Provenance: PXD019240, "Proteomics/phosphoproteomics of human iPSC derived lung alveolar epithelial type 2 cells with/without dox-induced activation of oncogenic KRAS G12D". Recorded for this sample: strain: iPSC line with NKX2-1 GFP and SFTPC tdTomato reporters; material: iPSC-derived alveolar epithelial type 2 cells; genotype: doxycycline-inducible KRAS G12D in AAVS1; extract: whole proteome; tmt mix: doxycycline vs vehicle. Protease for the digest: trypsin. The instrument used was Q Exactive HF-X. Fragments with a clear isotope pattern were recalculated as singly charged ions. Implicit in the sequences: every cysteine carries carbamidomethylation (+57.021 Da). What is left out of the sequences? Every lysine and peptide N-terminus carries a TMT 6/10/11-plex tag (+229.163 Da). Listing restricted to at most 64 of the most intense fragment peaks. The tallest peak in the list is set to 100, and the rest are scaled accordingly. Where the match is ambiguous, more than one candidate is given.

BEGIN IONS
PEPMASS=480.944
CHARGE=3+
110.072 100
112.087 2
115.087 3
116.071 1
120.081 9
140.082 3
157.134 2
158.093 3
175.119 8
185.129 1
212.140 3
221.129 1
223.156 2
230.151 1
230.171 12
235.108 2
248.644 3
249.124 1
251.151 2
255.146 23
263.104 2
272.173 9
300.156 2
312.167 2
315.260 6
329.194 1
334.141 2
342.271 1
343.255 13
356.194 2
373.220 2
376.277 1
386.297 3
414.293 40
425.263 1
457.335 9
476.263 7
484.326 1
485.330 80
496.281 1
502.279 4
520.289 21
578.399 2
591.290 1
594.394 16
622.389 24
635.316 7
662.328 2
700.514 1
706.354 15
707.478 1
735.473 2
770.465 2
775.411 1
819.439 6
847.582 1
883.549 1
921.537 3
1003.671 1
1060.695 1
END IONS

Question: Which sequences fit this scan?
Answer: IAAHLADFTPR
Match confidence: high

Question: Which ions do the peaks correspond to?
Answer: y1 (175.119); y2 (272.173); y3 (373.220); y4 (520.289); y5 (635.316); y6 (706.354); y7 (819.439); b1 (343.255); b2 (414.293); b3 (485.330); b4 (622.389); b5 (735.473); b7 (921.537); y1-17 (158.093); y2-17 (255.146); y3-17 (356.194); y4-18 (502.279); a1 (315.260); a2 (386.297); a3 (457.335); a4 (594.394); a5 (707.478); int(LA-28) (157.134); int(LA) (185.129); int(FT-28) (221.129); int(HL-28) (223.156); int(DF-28) (235.108); int(FT) (249.124); int(HL) (251.151); int(DF) (263.104); int(LAD) (300.156); int(ADF) (334.141); Imm-H (110.072); Imm-R-17 (112.087); Imm-F (120.081); intact tag (230.171)